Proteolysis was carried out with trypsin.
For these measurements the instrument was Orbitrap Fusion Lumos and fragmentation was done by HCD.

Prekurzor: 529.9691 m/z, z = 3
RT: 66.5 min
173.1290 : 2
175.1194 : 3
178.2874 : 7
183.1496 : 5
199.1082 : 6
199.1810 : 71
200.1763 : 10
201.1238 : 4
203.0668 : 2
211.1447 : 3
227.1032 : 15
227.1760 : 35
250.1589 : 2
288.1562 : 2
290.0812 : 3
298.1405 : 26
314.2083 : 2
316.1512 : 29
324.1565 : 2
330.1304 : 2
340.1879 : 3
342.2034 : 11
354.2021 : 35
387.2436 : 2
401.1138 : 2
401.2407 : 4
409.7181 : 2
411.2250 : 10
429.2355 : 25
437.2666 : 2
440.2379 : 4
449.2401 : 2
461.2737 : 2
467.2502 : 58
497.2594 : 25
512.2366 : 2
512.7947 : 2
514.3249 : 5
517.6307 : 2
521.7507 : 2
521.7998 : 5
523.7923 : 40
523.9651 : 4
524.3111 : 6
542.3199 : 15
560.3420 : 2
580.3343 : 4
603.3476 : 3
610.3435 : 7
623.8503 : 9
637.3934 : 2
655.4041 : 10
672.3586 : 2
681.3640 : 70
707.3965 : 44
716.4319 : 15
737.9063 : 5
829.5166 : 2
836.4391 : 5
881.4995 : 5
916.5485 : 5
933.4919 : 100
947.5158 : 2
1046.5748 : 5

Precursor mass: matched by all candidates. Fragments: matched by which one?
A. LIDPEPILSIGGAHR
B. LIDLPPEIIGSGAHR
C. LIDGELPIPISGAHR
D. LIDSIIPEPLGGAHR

Pick D, LIDSIIPEPLGGAHR. Count the b and y ions that match: 10 for A, 8 for B, 8 for C and 21 for D.

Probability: 0.99
Annotation: y1 at 175.1194, y4 at 440.2379, y5 at 497.2594, y6 at 610.3435, y7 at 707.3965, y7++ at 354.2021, y8 at 836.4391, y9 at 933.4919, y9++ at 467.2502, y10 at 1046.5748, y10++ at 523.7923, y11++ at 580.3343, y12++ at 623.8503, y13++ at 681.3640, y14++ at 737.9063, b2 at 227.1760, b3 at 342.2034, b4 at 429.2355, b5 at 542.3199, b6 at 655.4041, b8 at 881.4995, y8-H2O++ at 409.7181, y13-H2O++ at 672.3586, b4-H2O at 411.2250, b5-H2O at 524.3111, b6-H2O at 637.3934, a2 at 199.1810, a3 at 314.2083, a4 at 401.2407, a5 at 514.3249, p-H2O+++ at 523.9651, int. SI-CO at 173.1290, int. IP-CO at 183.1496, int. PE-CO at 199.1082, int. SI at 201.1238, int. DS at 203.0668, int. IP at 211.1447, int. PE at 227.1032, int. IDS-H2O at 298.1405, int. IDS at 316.1512, int. PEP at 324.1565, int. IPE at 340.1879